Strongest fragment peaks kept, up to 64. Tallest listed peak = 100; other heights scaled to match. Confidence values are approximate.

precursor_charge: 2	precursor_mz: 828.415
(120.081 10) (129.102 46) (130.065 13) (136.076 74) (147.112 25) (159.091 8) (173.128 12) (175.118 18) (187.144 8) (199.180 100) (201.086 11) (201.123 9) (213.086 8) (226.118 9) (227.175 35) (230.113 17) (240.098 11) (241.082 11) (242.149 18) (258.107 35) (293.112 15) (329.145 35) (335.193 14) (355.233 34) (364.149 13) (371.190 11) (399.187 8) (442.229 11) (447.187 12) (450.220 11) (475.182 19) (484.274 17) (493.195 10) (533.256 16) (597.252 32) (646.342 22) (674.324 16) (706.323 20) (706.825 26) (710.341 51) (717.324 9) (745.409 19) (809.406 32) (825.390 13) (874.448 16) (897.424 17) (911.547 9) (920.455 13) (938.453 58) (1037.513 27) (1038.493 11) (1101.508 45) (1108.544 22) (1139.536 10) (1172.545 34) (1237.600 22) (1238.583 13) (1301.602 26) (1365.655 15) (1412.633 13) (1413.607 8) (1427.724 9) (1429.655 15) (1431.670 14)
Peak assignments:
129.102  y1-H2O+
136.076  immonium Y
147.112  y1+
199.180  a2+
201.086  EA internal
227.175  b2+
230.113  QE-CO internal
240.098  QE-H2O internal
242.149  IQ internal
258.107  QE internal
293.112  YE internal
329.145  QEA internal
335.193  y3+
355.233  b3+
364.149  EAY internal
371.190  IQE internal
442.229  IQEA internal
450.220  y4+
484.274  b4+
493.195  EAYE internal
533.256  y5-CH4SO+
597.252  y5+
646.342  y6-CH4SO+
706.323  y12-H2O++
706.825  y12-NH3++
710.341  y6+
745.409  y7-CH4SO+
809.406  y7+
874.448  y8-CH4SO+
920.455  y8-H2O+
938.453  y8+
1037.513  y9-CH4SO+
1101.508  y9+
1108.544  y10-CH4SO+
1172.545  y10+
1237.600  y11-CH4SO+
1301.602  y11+
1365.655  y12-CH4SO+
1412.633  y12-NH3+
1429.655  y12+
Candidates, best first: {"LIQEAYEVLM[+15.9949]DSTK": "very high"}
Molecular formula: C72H118N16O26S; Explained intensity: 80%; Precursor neutral mass: 1654.815 Da; Order not fixed by the main ion series: S12-T13

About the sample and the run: Biological source: Arabidopsis thaliana. Digestion protease: trypsin. Instrument of acquisition: Q Exactive Plus.